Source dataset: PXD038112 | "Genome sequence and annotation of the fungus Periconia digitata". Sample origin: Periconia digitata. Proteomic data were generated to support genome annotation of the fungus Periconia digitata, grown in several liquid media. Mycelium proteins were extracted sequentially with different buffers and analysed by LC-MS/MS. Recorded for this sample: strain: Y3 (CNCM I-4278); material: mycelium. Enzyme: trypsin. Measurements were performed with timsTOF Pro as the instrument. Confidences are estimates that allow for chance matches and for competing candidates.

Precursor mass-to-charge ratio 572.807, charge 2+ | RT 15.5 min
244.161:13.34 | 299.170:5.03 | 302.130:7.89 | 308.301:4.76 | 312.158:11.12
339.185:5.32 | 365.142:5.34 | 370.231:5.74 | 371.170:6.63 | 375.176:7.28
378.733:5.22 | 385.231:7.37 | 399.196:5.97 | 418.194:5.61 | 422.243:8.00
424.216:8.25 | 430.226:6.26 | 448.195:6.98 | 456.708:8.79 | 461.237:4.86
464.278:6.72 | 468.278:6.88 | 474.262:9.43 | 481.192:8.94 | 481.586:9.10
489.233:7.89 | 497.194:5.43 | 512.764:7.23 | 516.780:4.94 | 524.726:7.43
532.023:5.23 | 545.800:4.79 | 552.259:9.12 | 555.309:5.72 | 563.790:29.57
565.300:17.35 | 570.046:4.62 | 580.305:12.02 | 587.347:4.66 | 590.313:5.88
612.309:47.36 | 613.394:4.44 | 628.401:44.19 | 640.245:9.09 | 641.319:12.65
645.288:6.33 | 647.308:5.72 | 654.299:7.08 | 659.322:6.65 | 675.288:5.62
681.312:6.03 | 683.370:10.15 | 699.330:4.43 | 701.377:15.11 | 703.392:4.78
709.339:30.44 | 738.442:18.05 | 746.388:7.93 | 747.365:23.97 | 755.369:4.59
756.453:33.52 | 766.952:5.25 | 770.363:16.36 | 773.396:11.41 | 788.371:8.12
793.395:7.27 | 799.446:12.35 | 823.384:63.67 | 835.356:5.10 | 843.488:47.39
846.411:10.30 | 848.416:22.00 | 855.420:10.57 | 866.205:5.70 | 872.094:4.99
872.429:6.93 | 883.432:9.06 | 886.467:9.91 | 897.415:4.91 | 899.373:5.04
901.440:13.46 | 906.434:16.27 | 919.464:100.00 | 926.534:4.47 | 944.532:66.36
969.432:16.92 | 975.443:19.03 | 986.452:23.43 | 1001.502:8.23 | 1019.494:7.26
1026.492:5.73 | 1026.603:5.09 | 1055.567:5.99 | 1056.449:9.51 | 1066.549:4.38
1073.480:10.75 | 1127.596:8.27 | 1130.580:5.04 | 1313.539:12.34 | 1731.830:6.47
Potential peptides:
1) AETSQSALIPK (prob. 0.99)
Monoisotopic mass: 1143.6136 Da; Explained intensity: 25%; Backbone bonds with an ion: 7 of 10; Protein: MYND-type domain-containing protein (PDIGIT_LOCUS788, A0A9W4U3N0); Position in protein: 322-332; Protein's organism: Periconia digitata; Precursor neutral mass: 1143.599 Da; Order not shown by the fragments: A1-E2, S6-A7, P10-K11
Annotated peaks: 244.161 [y2+] | 628.401 [y6+] | 756.453 [y7+] | 378.733 [y7++] | 843.488 [y8+] | 422.243 [y8++] | 944.532 [y9+] | 302.130 [b3+] | 675.288 [b7+] | 788.371 [b8+] | 901.440 [b9+] | 738.442 [y7-H2O+] | 926.534 [y9-H2O+] | 1055.567 [y10-H2O+] | 770.363 [b8-H2O+] | 883.432 [b9-H2O+]
Apparently also in the isolation window: ASYNEEYLR [z=2] - 580.305 [y4+] | 823.384 [y6+] | 986.452 [y7+] | 1073.480 [y8+]